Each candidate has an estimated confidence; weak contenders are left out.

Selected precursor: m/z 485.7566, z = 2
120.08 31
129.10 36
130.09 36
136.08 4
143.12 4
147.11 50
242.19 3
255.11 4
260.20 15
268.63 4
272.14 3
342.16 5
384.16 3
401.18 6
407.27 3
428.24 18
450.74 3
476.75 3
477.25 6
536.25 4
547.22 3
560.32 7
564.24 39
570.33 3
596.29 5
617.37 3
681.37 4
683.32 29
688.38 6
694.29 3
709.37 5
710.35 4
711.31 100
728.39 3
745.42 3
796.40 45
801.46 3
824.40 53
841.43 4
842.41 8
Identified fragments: {"147.11": "y1 +K", "260.20": "y2 +L", "407.27": "y3 +F", "570.33": "y4 +Y", "428.24": "y6++ +RE", "272.14": "b2 +DR", "401.18": "b3 +E", "564.24": "b4 +Y", "711.31": "b5 +F", "824.40": "b6 +L", "129.10": "y1-H2O", "130.09": "y1-NH3", "242.19": "y2-H2O", "681.37": "y5-H2O", "255.11": "b2-NH3", "384.16": "b3-NH3", "547.22": "b4-NH3", "694.29": "b5-NH3", "536.25": "a4", "683.32": "a5", "796.40": "a6", "476.75": "precursor-H2O++", "477.25": "precursor-NH3++", "596.29": "int REYF", "120.08": "imm. F", "136.08": "imm. Y"}
Peptide: DREYFLK
Certainty: high, 99%
Next best: n/a
Elemental formula: C45H67N11O13
Monoisotopic mass: 969.4920 Da
Matched intensity: 90%
Bond coverage: 6 of 6
Species: Acididesulfobacillus acetoxydans
Order not fixed by the main ion series: none

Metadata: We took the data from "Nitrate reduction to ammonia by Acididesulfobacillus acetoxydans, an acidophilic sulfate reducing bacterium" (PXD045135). The sample was taken from Acididesulfobacillus acetoxydans. Recorded for this sample: strain: DSM 29876; material: cells; medium: anoxic basal medium with glycerol and yeast extract; time: mid-exponential phase; treatment: nitrate as electron acceptor (20 mM nitrate). Protease used: trypsin. The measurements used Orbitrap Exploris 480 as the mass spectrometer and HCD for fragmentation.